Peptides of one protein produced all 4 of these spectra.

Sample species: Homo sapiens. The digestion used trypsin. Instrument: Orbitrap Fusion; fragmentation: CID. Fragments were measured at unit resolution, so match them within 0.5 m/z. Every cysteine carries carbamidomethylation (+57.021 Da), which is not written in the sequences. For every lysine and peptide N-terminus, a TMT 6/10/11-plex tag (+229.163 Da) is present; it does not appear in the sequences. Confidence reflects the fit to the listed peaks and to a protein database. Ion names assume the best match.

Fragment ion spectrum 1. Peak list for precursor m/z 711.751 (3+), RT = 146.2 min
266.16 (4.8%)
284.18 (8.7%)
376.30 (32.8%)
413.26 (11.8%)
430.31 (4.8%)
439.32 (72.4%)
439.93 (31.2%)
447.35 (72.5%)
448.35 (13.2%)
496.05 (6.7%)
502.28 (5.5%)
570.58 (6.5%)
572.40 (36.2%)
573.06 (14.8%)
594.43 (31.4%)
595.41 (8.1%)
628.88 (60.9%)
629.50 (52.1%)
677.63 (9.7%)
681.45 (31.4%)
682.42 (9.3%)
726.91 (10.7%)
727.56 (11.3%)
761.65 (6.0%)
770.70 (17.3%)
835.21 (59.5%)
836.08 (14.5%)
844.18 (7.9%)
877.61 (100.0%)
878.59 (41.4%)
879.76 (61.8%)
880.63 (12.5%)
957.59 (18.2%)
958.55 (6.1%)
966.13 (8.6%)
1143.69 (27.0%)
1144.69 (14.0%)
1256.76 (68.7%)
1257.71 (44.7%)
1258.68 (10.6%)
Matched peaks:
- y1, 376.30
- y2-NH3, 430.31
- y6^2, 439.32
- y2, 447.35
- y2 13C, 448.35
- y7^2, 496.05
- b8^2, 572.40
- y3, 594.43
- y3 13C, 595.41
- b9^2, 628.88
- b10^2, 677.63
- y4, 681.45
- y4 13C, 682.42
- b11^2, 726.91
- b12-H2O^2, 761.65
- b12^2, 770.70
- b13-H2O^2, 835.21
- b13^2, 844.18
- y6, 877.61
- y6 13C, 878.59
- b14^2, 879.76
- b7, 957.59
- b7 13C, 958.55
- b8, 1143.69
- b8 13C, 1144.69
- b9, 1256.76
- b9 13C, 1257.71
Likeliest peptide: IGLLDSEWIPVSFAK
Estimated confidence: 0.99

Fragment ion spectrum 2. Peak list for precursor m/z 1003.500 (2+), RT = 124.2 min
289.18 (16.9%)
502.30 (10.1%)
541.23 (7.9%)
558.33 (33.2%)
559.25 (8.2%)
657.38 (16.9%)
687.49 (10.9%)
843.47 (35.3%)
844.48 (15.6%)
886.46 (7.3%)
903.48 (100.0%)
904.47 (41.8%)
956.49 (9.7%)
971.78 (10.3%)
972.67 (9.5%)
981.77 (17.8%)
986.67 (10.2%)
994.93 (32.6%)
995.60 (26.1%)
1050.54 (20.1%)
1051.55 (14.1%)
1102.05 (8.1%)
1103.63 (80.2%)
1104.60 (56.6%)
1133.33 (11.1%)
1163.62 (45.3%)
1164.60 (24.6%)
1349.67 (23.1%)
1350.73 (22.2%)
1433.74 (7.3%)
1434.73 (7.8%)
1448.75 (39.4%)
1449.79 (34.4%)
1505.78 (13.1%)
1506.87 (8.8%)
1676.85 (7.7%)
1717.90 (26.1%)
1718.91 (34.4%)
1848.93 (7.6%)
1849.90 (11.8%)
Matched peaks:
- y2, 289.18
- b3, 502.30
- y5-NH3, 541.23
- y5, 558.33
- y5 13C, 559.25
- y6, 657.38
- b5, 687.49
- y7, 843.47
- y7 13C, 844.48
- b7-NH3, 886.46
- b7, 903.48
- b7 13C, 904.47
- y8, 956.49
- precursor-H2O^2, 994.93
- b8, 1050.54
- b8 13C, 1051.55
- y9, 1103.63
- y9 13C, 1104.60
- b9, 1163.62
- b9 13C, 1164.60
- b10, 1349.67
- b10 13C, 1350.73
- y12, 1433.74
- y12 13C, 1434.73
- b11, 1448.75
- b11 13C, 1449.79
- b12, 1505.78
- b12 13C, 1506.87
- b14, 1717.90
- b14 13C, 1718.91
Likeliest peptide: TGNANTDFIWVGPDNR
Estimated confidence: 0.99

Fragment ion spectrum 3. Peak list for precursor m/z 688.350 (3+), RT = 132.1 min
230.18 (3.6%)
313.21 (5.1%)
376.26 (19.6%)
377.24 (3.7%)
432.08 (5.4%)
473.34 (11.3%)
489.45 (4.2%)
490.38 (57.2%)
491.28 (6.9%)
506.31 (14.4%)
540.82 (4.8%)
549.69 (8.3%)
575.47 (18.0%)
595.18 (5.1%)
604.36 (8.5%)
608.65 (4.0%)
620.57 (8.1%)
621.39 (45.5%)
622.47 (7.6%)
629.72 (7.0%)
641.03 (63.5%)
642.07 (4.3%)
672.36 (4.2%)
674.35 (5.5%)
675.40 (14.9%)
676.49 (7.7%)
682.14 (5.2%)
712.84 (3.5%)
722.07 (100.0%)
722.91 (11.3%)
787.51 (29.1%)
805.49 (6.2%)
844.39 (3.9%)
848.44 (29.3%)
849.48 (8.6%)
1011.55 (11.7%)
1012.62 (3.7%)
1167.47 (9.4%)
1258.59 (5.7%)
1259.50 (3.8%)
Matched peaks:
- y1, 376.26
- y2-NH3, 473.34
- y2, 490.38
- y2 13C, 491.28
- b2, 506.31
- b8-H2O^2, 540.82
- b8^2, 549.69
- y3-NH3, 604.36
- y3, 621.39
- y3 13C, 622.47
- b9^2, 629.72
- y4-NH3, 675.40
- y4-NH3 13C, 676.49
- y11^2 or b11^2, 722.07
- b12^2 or y5-H2O, 787.51
- y5, 805.49
- b6, 848.44
- b6 13C, 849.48
- b7, 1011.55
- b7 13C, 1012.62
- b9, 1258.59
- b9 13C, 1259.50
Likeliest peptide: FEDAGVYSCIAMNK
Estimated confidence: 0.99

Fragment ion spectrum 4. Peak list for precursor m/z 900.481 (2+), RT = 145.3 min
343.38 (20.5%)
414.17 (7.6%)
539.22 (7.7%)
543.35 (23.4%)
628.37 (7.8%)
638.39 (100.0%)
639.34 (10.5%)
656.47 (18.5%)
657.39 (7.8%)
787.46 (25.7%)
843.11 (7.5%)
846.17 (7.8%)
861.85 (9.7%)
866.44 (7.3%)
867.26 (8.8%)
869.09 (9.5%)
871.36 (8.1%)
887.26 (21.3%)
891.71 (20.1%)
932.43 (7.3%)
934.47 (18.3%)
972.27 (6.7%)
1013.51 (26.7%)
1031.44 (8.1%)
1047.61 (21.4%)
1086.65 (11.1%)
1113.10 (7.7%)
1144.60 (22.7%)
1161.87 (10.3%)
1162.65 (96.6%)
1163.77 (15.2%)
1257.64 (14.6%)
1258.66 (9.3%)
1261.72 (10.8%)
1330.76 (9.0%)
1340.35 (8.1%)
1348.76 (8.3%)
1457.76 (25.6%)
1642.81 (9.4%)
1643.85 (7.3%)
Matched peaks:
- b1, 343.38
- b2, 414.17
- y4, 539.22
- b3, 543.35
- a4, 628.37
- y5, 638.39
- y5 13C, 639.34
- b4, 656.47
- b4 13C, 657.39
- b5, 787.46
- y7, 866.44
- precursor-H2O^2, 891.71
- b6, 934.47
- y8, 1013.51
- b7, 1047.61
- y9, 1144.60
- b8, 1162.65
- b8 13C, 1163.77
- y10, 1257.64
- y10 13C, 1258.66
- b9, 1261.72
- b10-H2O, 1330.76
- b10, 1348.76
- y12, 1457.76
Likeliest peptide: LAELMFLDVSYNR
Estimated confidence: 0.99

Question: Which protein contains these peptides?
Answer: Amphoterin-induced protein 2 (AMIGO2, Q86SJ2).

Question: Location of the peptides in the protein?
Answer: IGLLDSEWIPVSFAK (80-94), LAELMFLDVSYNR (191-203), TGNANTDFIWVGPDNR (314-329), FEDAGVYSCIAMNK (355-368).

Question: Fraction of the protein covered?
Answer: Of 522 residues, they cover 58 (11%).